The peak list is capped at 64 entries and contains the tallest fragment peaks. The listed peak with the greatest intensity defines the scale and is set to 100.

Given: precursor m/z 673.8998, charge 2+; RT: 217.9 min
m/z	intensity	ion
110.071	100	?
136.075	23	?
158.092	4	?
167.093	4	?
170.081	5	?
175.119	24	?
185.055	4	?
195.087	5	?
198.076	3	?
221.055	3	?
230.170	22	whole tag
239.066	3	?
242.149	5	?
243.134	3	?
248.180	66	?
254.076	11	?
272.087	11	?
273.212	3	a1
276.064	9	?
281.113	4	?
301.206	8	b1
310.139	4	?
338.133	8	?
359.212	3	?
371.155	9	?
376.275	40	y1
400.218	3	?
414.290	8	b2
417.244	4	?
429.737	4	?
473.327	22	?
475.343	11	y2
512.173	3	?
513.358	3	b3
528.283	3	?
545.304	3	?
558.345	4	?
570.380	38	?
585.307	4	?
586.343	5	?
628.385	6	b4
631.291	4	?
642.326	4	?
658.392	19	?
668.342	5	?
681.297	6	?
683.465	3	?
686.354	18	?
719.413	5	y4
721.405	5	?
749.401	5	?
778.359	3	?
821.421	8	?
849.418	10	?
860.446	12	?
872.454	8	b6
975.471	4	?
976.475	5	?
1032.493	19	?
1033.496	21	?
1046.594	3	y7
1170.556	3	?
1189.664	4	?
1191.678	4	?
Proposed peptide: (+229.16)-AIVDEDVK(+229.16) (0.90)
Mass error: -0.6 ppm
Source protein: AAA+ ATPase domain-containing protein (CHLRE_02g107050v5, A0A2K3E2P7)
Order not fixed by the main ion series: E5-D6

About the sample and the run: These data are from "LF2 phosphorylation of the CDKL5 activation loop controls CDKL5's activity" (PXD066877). The specimen is from Chlamydomonas reinhardtii. Experimental condition: method: TMT 6-plex, Q Exactive Plus. Proteolysis: trypsin. Tandem mass spectra were obtained by HCD.